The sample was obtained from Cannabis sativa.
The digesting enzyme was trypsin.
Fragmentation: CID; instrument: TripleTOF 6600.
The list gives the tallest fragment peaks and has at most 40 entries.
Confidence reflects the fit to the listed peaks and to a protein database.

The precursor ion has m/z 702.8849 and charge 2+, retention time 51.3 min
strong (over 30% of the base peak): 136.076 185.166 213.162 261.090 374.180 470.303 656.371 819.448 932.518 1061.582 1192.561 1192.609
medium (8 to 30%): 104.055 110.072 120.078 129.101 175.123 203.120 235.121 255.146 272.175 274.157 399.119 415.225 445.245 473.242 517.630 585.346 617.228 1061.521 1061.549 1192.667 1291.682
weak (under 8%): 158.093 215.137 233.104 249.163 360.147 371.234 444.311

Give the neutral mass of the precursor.
Neutral mass: 1403.755 Da; formula: (m/z − 1.00728) × 2.

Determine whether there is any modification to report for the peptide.
None to report.

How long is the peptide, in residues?
Residues: 12.

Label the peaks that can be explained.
[(104.055, "imm M"), (136.076, "imm Y"), (158.093, "y1-NH3"), (185.166, "a2"), (213.162, "b2"), (255.146, "y2-NH3"), (261.090, "internal ME"), (272.175, "y2"), (371.234, "y3"), (445.245, "a4"), (470.303, "y4"), (473.242, "b4"), (585.346, "y5"), (656.371, "y6"), (819.448, "y7"), (932.518, "y8"), (1061.549, "y9"), (1192.609, "y10"), (1291.682, "y11")]

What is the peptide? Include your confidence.
IVMELYADVVPR
Conf.: 0.99
Also possible: none close

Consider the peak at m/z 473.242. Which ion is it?
The signal at m/z 473.242 is annotated b4: the first 4 residues (IVME), charge 1+.